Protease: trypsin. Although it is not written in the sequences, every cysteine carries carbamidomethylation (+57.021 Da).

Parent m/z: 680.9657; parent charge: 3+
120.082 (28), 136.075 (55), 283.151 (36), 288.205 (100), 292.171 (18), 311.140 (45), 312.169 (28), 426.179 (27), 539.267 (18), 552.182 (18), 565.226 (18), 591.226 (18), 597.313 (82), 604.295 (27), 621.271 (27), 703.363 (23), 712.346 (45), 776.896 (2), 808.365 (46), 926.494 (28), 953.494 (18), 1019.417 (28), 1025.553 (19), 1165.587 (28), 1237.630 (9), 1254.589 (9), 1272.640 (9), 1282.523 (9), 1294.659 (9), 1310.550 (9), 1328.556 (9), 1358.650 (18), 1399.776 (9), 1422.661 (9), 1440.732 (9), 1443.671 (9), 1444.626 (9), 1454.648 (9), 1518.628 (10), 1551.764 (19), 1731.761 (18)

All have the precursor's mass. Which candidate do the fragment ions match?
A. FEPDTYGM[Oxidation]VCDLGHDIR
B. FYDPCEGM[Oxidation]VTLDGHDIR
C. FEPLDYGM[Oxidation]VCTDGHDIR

B.

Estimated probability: 99%
Peak annotations: 288.205 = y2, 597.313 = y5, 712.346 = y6, 926.494 = y8, 1025.553 = y9, 1358.650 = y12, 808.365 = y14++, 311.140 = b2, 426.179 = b3, 1444.626 = b12, 1294.659 = y12-CH4SO, 283.151 = a2, 120.082 = imm. F, 136.075 = imm. Y